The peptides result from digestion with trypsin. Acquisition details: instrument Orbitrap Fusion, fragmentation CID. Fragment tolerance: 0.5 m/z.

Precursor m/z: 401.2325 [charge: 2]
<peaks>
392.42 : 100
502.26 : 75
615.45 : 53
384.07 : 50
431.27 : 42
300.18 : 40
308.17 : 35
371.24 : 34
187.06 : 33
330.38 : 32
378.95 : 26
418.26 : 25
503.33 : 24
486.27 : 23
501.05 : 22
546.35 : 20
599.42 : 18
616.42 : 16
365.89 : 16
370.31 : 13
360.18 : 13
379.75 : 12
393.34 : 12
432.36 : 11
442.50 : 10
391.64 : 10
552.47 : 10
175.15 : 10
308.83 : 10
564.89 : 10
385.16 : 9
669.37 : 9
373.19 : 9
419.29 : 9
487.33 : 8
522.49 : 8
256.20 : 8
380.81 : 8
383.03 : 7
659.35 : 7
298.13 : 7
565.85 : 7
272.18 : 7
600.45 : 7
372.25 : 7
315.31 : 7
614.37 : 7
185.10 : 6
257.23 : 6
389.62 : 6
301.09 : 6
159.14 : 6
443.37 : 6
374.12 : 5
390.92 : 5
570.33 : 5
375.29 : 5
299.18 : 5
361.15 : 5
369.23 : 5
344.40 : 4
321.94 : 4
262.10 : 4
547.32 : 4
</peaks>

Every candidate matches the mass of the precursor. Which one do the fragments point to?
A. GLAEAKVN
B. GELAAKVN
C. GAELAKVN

B (GELAAKVN).

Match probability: 99%
Peaks accounted for:
- a2, 159.14
- b2, 187.06
- a3, 272.18
- b3, 300.18
- y6++, 308.17
- y3, 360.18
- b4, 371.24
- b4 isotope, 372.25
- precursor-H2O++, 392.42
- y4, 431.27
- y4 isotope, 432.36
- y5, 502.26
- y5 isotope, 503.33
- b6, 570.33
- y6, 615.45
- y6 isotope, 616.42
- b7, 669.37